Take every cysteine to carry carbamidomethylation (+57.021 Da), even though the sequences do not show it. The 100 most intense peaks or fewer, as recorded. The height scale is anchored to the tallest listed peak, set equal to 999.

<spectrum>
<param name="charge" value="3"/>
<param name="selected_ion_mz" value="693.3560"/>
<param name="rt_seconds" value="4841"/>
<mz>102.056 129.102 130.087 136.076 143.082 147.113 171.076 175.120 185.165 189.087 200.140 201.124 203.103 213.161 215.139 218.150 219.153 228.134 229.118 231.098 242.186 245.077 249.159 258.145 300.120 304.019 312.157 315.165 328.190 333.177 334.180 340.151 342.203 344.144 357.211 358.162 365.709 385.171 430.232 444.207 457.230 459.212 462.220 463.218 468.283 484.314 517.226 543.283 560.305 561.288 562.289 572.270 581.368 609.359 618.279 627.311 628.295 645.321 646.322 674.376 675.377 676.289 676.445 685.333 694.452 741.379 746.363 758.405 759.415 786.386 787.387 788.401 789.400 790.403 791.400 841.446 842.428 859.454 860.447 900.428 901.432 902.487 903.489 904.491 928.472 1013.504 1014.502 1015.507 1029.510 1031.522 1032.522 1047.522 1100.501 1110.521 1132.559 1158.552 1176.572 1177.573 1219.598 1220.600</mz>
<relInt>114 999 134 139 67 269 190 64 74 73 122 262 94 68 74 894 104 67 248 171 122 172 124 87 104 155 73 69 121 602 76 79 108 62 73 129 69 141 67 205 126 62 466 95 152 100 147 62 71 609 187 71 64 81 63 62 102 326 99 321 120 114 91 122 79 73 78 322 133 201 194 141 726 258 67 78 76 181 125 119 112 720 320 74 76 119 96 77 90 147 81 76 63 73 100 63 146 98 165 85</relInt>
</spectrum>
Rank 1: LKDSSNLTSTELDIVEN[Deamidated]AK
Reliability: 0.99
Calculated mass: 2077.0427 Da
Bond coverage: 14 of 18
Protein: Lipoprotein (yaeC, A0AAI8QHT6)
Organism: Helicobacter cinaedi
Observed mass: 2077.046 Da
Order not fixed by the main ion series: L1-K2, S4-N6, S9-T10
Fragment ions:
ion	m/z
y1	147.113
y2	218.150
y3	333.177
y4	462.220
y5	561.288
y6	674.376
y7	789.400
y8	902.487
y9	1031.522
y11	1219.598
b2	242.186
b3	357.211
b6	645.321
b7	758.405
b8	859.454
b8^2	430.232
b10	1047.522
b11	1176.572
y1-H2O	129.102
y1-NH3	130.087
y2-H2O	200.140
y2-NH3	201.124
y3-H2O	315.165
y4-H2O	444.207
y5-H2O	543.283
y9-H2O	1013.504
b6-H2O	627.311
b6-NH3	628.295
b7-NH3	741.379
b8-H2O	841.446
b8-NH3	842.428
b9-H2O	928.472
b10-H2O	1029.510
b11-H2O	1158.552
TS-H2O internal	171.076
IV-CO internal	185.165
TS internal	189.087
TE-CO internal	203.103
IV internal	213.161
LT internal	215.139
NL internal	228.134
LD internal	229.118
TE internal	231.098
EN[Deamidated] internal	245.077
DIV internal	328.190
ELD-H2O internal	340.151
LDI internal	342.203
VEN[Deamidated] internal	344.144
ELD internal	358.162
DIVE internal	457.230
TELD internal	459.212
immonium E	102.056
y2 M+1	219.153
y3 M+1	334.180
y5 M+1	562.289
b6 M+1	646.322
y6 M+1	675.377
y7 M+1	790.403
y7 M+2	791.400
y8 M+1	903.489
y8 M+2	904.491
y9-H2O M+1	1014.502
y9-H2O M+2	1015.507
y9 M+1	1032.522
b11 M+1	1177.573
y11 M+1	1220.600

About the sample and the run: Source organism: Helicobacter cinaedi CCUG 18818 = ATCC BAA-847. The sample: strain: ATCC BAA-847. The peptides result from digestion with trypsin. The data come from Q Exactive HF.